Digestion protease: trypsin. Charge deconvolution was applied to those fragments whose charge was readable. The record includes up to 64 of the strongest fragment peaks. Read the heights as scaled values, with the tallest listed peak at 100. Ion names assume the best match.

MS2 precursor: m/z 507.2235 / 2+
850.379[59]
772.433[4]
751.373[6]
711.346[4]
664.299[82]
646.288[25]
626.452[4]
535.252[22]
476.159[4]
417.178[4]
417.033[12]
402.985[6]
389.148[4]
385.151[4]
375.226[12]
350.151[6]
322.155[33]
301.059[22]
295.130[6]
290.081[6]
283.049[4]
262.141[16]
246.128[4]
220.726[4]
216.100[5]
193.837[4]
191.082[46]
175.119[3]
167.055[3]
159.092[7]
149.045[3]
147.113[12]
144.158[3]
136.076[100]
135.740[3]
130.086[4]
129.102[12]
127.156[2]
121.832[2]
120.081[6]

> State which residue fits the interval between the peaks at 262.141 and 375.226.
The peaks are 113.085 apart, matching leucine or isoleucine (L/I) with residue mass 113.084.

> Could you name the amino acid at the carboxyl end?
Lysine (K).

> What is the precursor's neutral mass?
M = (m/z − 1.00728) × 2 = 1012.432 Da.

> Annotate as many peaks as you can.
y1 at 147.113, y2 at 262.141, y3 at 375.226, y4 at 535.252, y5 at 664.299, y6 at 850.379, b2 at 350.151, y1-H2O at 129.102, y1-NH3 at 130.086, y5-H2O at 646.288, y6-NH3 2+ at 417.178, a2 at 322.155, internal EC(cam) at 290.081, internal C(cam)LD at 389.148, internal WEC(cam) at 476.159, imm(Y) at 136.076, imm(W) at 159.092

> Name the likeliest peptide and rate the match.
YWEC(cam)LDK
Estimated confidence: 0.99